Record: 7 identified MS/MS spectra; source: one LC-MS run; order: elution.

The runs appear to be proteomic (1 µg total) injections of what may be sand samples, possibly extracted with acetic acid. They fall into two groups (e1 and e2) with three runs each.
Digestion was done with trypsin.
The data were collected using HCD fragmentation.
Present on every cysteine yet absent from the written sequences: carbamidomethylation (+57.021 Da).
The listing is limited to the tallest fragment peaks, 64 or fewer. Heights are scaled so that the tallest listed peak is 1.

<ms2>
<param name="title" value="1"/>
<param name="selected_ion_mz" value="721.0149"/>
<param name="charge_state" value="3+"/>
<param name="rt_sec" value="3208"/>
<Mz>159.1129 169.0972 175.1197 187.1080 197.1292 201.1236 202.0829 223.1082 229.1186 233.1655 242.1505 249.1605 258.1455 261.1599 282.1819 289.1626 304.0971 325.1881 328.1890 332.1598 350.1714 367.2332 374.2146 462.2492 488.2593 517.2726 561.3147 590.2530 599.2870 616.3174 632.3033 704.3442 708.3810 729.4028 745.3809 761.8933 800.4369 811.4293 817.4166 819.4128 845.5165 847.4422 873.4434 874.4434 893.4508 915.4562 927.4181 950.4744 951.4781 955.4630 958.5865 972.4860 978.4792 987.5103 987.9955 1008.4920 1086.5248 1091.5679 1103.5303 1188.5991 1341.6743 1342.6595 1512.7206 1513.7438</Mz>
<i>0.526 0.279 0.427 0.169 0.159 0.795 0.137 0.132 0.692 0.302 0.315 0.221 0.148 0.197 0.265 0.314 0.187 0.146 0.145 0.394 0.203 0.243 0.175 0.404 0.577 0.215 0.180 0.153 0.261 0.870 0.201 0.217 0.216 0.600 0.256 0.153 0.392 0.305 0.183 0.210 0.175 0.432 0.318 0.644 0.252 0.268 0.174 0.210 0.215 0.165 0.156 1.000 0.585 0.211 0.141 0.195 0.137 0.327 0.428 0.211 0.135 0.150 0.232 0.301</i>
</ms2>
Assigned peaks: 175.1197 y(1) | 201.1236 a(2) | 229.1186 b(2) | 258.1455 internal SGL | 304.0971 internal MGD | 328.1890 b(3) | 374.2146 y(3) | 488.2593 y(4) | 599.2870 y(5)-NH3 | 616.3174 y(5) | 729.4028 y(6) | 800.4369 y(7) | 915.4562 y(8) | 927.4181 b(10)-H2O | 955.4630 y(9)-NH3 | 972.4860 y(9) | 1103.5303 y(10) | 1342.6595 y(13)-H2O
Putative peptide: DLVGSQNSSGLMGDALQNAQR
Estimated confidence: 99%
PTMs: none
Intensity explained: 39%
Bond coverage: 11 of 20

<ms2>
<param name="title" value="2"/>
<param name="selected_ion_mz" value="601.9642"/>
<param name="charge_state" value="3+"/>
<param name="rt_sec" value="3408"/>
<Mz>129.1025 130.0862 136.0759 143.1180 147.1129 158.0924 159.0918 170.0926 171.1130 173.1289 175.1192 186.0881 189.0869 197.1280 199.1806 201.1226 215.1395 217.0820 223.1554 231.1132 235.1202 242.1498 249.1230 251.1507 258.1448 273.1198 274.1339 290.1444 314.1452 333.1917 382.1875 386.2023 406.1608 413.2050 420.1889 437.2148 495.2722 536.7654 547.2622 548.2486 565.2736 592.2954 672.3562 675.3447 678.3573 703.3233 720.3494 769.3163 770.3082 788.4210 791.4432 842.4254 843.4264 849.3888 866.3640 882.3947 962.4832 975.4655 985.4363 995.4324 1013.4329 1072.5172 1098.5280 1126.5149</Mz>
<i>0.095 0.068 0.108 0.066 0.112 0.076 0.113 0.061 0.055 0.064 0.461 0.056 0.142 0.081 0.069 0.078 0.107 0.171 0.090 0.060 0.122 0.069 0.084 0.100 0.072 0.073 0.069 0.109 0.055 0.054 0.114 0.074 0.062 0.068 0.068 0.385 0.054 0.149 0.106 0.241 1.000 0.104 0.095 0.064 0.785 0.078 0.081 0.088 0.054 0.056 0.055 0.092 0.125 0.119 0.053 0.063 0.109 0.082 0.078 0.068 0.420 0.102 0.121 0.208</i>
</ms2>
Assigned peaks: 143.1180 internal GL-CO | 158.0924 y(1)-NH3 | 171.1130 internal GL | 173.1289 internal IS-CO | 175.1192 y(1) | 201.1226 internal IS | 223.1554 internal HI-CO | 235.1202 internal PH | 242.1498 internal IQ | 251.1507 internal HI | 273.1198 y(2)-NH3 | 274.1339 y(4)-H2O 2+ | 290.1444 y(2) | 382.1875 b(3) | 420.1889 y(3)-NH3 | 437.2148 y(3) | 495.2722 b(4) | 547.2622 y(4)-H2O | 548.2486 y(4)-NH3 | 565.2736 y(4) | 678.3573 y(5) | 791.4432 y(6) | 985.4363 a(10) | 1013.4329 b(10) | 1098.5280 a(11) | 1126.5149 b(11)
Putative peptide: FPHISDSDGGLIQFDR
Estimated confidence: 99%
PTMs: none
Intensity explained: 61%
Bond coverage: 8 of 15

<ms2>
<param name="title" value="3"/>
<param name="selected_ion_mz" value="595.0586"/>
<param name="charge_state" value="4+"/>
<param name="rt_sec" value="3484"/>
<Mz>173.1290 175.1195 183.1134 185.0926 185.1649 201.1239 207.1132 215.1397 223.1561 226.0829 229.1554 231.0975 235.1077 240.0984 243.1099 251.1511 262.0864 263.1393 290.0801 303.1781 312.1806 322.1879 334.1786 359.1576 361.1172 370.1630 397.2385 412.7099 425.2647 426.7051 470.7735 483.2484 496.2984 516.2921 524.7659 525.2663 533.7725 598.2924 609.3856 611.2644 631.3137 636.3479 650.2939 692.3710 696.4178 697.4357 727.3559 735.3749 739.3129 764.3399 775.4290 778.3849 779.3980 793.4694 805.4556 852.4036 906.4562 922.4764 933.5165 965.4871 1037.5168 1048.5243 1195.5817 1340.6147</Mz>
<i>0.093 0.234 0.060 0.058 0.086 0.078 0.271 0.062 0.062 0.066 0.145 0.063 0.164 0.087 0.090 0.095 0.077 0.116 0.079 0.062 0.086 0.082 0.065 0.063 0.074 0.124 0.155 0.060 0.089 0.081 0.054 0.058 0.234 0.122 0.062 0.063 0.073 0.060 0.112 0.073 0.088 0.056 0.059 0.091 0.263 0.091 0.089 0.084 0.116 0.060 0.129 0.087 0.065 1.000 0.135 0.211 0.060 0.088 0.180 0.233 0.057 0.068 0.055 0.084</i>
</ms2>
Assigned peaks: 173.1290 internal SI-CO | 175.1195 y(1) | 183.1134 internal SI-H2O | 185.0926 internal PS | 201.1239 internal SI | 215.1397 internal LT | 223.1561 internal LH-CO | 231.0975 internal TE | 243.1099 internal QN | 251.1511 internal LH | 262.0864 a(2) | 290.0801 b(2) | 312.1806 y(2) | 322.1879 internal ALH | 359.1576 internal TEQ | 361.1172 b(3) | 370.1630 b(6) 2+ | 397.2385 y(7) 2+ | 425.2647 y(3) | 426.7051 b(7) 2+ | 470.7735 y(8) 2+ | 483.2484 b(8) 2+ | 496.2984 y(4) | 524.7659 b(9)-H2O 2+ | 525.2663 b(9)-NH3 2+ | 533.7725 b(9) 2+ | 598.2924 b(10) 2+ | 609.3856 y(5) | 611.2644 b(5) | 696.4178 y(6) | 739.3129 b(6) | 793.4694 y(7) | 852.4036 b(7) | 965.4871 b(8) | 1048.5243 b(9)-H2O | 1195.5817 b(10)
Putative peptide: CEALHQLLTEQNFPSIAIHR
Estimated confidence: 99%
PTMs: only the fixed ones
Intensity explained: 62%
Bond coverage: 16 of 19

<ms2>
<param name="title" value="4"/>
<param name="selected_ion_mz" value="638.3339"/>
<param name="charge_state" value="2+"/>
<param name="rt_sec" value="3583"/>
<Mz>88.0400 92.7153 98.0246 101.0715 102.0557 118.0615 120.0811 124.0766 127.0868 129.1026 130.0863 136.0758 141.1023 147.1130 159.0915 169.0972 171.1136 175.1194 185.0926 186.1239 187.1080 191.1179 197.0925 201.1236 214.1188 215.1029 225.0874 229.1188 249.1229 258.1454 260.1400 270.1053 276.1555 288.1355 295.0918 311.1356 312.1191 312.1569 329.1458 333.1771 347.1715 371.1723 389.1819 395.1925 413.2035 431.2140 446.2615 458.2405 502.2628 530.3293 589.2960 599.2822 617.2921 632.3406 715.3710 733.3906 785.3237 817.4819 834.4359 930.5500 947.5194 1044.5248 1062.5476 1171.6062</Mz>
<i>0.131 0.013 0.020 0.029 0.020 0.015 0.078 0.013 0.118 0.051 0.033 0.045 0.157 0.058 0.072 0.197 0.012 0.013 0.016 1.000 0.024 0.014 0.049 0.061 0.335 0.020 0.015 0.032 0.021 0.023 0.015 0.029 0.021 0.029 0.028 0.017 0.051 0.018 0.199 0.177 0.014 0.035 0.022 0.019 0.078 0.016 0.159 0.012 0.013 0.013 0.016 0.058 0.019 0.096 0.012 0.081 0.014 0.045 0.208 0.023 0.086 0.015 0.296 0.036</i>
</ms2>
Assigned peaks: 88.0400 immonium D | 102.0557 immonium E | 129.1026 y(1)-H2O | 130.0863 y(1)-NH3 | 147.1130 y(1) | 159.0915 immonium W | 171.1136 internal LG | 186.1239 a(2) | 187.1080 internal VD-CO | 197.0925 b(2)-NH3 | 201.1236 internal DI-CO | 214.1188 b(2) | 215.1029 internal VD | 229.1188 internal DI | 258.1454 y(2)-H2O | 260.1400 internal TW-CO | 276.1555 y(2) | 288.1355 internal TW | 311.1356 b(3)-H2O | 312.1191 b(3)-NH3 | 329.1458 b(3) | 333.1771 y(3) | 371.1723 internal TTW-H2O | 389.1819 internal TTW | 431.2140 internal DITT | 446.2615 y(4) | 458.2405 internal TWLG | 502.2628 internal ITTW | 632.3406 y(5) | 715.3710 y(6)-H2O | 733.3906 y(6) | 834.4359 y(7) | 947.5194 y(8) | 1062.5476 y(9)
Putative peptide: NVDITTWLGEK
Estimated confidence: 99%
PTMs: none
Intensity explained: 74%
Bond coverage: 9 of 10

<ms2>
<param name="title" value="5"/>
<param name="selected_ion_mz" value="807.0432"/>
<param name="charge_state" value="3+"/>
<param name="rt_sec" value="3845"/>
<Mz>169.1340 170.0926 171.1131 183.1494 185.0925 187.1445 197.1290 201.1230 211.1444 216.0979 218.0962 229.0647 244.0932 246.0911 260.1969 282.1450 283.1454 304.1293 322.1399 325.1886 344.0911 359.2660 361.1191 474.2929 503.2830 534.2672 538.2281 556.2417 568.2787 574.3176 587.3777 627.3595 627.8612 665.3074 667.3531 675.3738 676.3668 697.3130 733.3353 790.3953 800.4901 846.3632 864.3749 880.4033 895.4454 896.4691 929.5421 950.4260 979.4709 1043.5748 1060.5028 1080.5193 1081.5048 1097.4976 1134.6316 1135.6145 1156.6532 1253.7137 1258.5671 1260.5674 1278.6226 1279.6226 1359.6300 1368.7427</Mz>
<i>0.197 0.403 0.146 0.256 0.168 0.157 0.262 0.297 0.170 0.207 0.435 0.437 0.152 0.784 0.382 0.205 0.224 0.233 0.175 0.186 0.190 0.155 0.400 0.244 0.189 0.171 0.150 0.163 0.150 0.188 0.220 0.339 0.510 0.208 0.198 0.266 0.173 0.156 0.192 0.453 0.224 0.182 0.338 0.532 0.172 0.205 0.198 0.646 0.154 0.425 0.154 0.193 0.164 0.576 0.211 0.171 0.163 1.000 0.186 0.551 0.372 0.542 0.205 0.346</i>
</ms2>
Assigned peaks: 201.1230 b(2) | 260.1969 y(2) | 503.2830 y(4) | 574.3176 y(5) | 675.3738 y(6) | 733.3353 b(7) | 790.3953 y(7) | 846.3632 b(8)-H2O | 864.3749 b(8) | 950.4260 y(8) | 1060.5028 b(10) | 1097.4976 y(9) | 1260.5674 y(10) | 1359.6300 y(11)
Putative peptide: LSQSTTDMPVVYFCDTANEIK
Estimated confidence: 99%
PTMs: only the fixed ones
Intensity explained: 26%
Bond coverage: 12 of 20

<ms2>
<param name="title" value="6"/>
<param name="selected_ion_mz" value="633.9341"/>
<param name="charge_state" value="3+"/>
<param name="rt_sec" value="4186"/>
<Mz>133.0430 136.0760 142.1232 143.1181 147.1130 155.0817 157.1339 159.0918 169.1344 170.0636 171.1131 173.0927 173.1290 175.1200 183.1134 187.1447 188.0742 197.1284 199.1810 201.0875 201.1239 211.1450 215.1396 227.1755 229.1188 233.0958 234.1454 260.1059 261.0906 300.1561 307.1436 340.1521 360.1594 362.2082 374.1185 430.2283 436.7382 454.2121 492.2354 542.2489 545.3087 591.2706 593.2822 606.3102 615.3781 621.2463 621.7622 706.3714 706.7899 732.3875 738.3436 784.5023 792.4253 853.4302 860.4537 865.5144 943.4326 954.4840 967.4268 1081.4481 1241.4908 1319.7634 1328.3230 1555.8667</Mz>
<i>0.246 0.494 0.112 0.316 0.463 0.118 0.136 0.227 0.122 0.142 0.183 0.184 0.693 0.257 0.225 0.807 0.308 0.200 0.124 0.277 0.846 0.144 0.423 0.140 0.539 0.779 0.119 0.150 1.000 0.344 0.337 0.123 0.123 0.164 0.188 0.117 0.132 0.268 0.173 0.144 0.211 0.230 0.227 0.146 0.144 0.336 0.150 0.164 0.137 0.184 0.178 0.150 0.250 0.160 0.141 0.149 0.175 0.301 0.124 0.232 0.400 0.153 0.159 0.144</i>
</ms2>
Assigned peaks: 133.0430 immonium C(cam) | 147.1130 y(1) | 233.0958 a(2) | 261.0906 b(2) | 300.1561 internal VEA | 307.1436 y(2) | 360.1594 b(3) | 454.2121 y(3) | 591.2706 y(4) | 621.2463 y(9) 2+ | 738.3436 y(5) | 1081.4481 y(8) | 1241.4908 y(9)
Putative peptide: MEVEAVCNNDFHFCK
Estimated confidence: 99%
PTMs: only the fixed ones
Intensity explained: 30%
Bond coverage: 9 of 14

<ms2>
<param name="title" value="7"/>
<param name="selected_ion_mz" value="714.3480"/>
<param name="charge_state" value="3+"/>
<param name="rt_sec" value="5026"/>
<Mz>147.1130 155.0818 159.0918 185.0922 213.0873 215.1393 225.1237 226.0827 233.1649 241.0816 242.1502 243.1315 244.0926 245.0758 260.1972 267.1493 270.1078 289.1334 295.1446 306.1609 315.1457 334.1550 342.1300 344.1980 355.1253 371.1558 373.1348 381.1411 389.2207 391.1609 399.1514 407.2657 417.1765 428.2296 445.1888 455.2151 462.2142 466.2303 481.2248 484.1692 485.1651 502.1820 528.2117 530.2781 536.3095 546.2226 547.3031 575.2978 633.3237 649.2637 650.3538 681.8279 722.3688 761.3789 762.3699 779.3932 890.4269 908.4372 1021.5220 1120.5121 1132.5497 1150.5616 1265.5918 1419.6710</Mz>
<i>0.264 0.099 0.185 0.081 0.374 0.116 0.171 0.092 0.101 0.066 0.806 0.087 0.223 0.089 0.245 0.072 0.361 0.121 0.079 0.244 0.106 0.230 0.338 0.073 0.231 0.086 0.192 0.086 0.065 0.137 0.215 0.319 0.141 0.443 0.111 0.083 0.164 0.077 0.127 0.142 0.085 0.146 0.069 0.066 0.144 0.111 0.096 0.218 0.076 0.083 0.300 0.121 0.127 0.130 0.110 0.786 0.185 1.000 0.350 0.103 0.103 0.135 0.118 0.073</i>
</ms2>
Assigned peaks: 147.1130 y(1) | 155.0818 internal GP | 159.0918 immonium W | 185.0922 internal PD-CO | 213.0873 internal PD | 225.1237 b(2)-NH3 | 226.0827 internal EN-H2O | 242.1502 b(2) | 244.0926 internal EN | 245.0758 internal DE | 260.1972 y(2) | 267.1493 internal FF-CO | 270.1078 internal GPD | 295.1446 internal FF | 306.1609 internal WF-CO | 315.1457 internal QW | 334.1550 internal WF | 342.1300 internal PDE | 355.1253 internal EEN-H2O | 373.1348 internal EEN | 391.1609 internal NEF | 399.1514 internal GPDE | 407.2657 y(3) | 417.1765 internal FGPD | 428.2296 b(3) | 455.2151 internal PDEL | 462.2142 internal QWF | 481.2248 internal WFF | 502.1820 internal EENE | 536.3095 y(4) | 547.3031 a(4) | 575.2978 b(4) | 633.3237 y(5)-NH3 | 650.3538 y(5) | 681.8279 y(11) 2+ | 722.3688 b(5) | 761.3789 b(6)-H2O | 762.3699 b(6)-NH3 | 779.3932 b(6) | 890.4269 y(7)-H2O | 908.4372 y(7) | 1021.5220 y(8) | 1120.5121 b(9) | 1132.5497 y(9)-H2O | 1150.5616 y(9) | 1265.5918 y(10) | 1419.6710 y(12)
Putative peptide: IQWFFGPDELEENEFLK
Estimated confidence: 99%
PTMs: none
Intensity explained: 87%
Bond coverage: 14 of 16